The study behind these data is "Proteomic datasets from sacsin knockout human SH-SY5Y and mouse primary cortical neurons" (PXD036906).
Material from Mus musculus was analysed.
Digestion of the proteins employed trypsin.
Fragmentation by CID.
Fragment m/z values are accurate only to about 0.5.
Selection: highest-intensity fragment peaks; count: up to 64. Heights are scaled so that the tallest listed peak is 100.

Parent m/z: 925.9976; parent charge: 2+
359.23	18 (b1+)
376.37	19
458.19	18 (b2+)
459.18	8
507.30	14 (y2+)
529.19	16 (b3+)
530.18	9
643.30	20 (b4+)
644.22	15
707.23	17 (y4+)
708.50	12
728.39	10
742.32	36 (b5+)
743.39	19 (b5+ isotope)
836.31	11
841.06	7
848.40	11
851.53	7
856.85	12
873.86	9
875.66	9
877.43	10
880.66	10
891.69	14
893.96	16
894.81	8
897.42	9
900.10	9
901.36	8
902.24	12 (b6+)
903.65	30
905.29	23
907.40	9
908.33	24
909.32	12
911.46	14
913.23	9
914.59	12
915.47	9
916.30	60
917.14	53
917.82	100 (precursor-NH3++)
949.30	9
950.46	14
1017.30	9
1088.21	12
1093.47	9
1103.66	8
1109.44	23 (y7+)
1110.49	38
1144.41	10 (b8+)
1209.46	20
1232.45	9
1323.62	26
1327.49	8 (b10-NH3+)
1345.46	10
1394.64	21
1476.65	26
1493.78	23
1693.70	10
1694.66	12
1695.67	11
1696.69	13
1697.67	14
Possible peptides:
#1 [TMT6plex]-EVANVC[Carbamidomethyl]NQSLMK[TMT6plex] | 0.99
Monoisotopic mass: 1849.9796 Da; Precursor mass error: +0.6 ppm; Bond coverage: 8 of 11; Measured neutral mass: 1849.981 Da; Order not fixed by the main ion series: N7-Q8, S9-L10, M11-K12